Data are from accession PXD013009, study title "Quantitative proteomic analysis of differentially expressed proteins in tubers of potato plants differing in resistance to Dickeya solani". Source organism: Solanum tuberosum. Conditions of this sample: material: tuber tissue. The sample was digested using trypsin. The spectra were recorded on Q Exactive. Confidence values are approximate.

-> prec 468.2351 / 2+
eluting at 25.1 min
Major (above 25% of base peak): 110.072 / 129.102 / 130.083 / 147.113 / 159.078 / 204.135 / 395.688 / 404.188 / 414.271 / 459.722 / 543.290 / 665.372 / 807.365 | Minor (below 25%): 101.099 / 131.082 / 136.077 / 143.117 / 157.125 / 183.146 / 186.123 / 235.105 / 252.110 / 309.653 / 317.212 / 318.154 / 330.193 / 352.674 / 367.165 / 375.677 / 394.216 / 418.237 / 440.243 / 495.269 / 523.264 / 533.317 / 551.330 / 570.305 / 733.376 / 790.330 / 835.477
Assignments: 129.102 y(1)-H2O; 147.113 y(1); 186.123 y(2)-H2O; 204.135 y(2); 309.653 b(5)^2; 404.188 y(7)^2; 459.722 parent-NH3^2; 790.330 y(7)-NH3; 807.365 y(7)
Top candidate: KM(+15.99)NLDNGK
Probability correct: 0.95
Theoretical neutral mass: 934.4542 Da | Matched intensity: 38% | Bond coverage: 4 of 7 | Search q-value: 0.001 | Source protein: TF-B3 domain-containing protein (KY290_010720, A0ABQ7VYK7) | Residues: 154-161 | Precursor neutral mass: 934.456 Da | Order not shown by the fragments: M2-D5